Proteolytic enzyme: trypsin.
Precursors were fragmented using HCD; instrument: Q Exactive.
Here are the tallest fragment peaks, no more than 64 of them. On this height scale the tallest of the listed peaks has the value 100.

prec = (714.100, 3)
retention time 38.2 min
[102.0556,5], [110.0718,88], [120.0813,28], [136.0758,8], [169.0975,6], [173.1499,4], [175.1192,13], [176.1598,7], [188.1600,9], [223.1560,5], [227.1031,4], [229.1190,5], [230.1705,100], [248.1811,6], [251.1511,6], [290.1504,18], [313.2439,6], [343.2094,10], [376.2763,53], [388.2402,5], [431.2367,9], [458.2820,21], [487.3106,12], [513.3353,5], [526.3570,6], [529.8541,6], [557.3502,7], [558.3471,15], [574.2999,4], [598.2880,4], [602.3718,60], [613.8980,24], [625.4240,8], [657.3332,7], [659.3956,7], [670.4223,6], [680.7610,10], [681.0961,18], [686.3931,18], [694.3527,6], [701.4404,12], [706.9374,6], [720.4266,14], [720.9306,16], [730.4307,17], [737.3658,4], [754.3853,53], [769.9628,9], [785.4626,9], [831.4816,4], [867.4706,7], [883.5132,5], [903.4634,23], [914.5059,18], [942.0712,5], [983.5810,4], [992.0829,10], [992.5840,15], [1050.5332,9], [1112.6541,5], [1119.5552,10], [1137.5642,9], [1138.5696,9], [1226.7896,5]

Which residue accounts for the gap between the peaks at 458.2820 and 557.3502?
With a residue mass of 99.0684, valine (V) matches the gap of 99.0682.

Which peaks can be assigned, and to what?
E immonium 102.0556 | whole tag 230.1705 | y1 376.2763 | b1 458.2820 | y2-H2O 487.3106 | int PAK(+229.16) 526.3570 | y5 2+ 529.8541 | b2 557.3502 | y3 602.3718 | y7 2+ 613.8980 | int PAK(+229.16)V 625.4240 | b3 686.3931 | y4 701.4404 | b8 2+ 720.4266 | b8 2+ M+1 720.9306 | b9 2+ 769.9628 | b4 785.4626 | b5 914.5059 | y7 1226.7896

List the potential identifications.
(+229.16)-K(+100.02)VEVEPAK(+229.16)VPEK(+229.16)
Confidence: 90%

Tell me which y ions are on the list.
y1, y3, y4, y5 and y7.

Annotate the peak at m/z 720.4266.
The peak at m/z 720.4266 is assigned to b8 2+, which represents the first 8 residues (KVEVEPAK), charge 2+.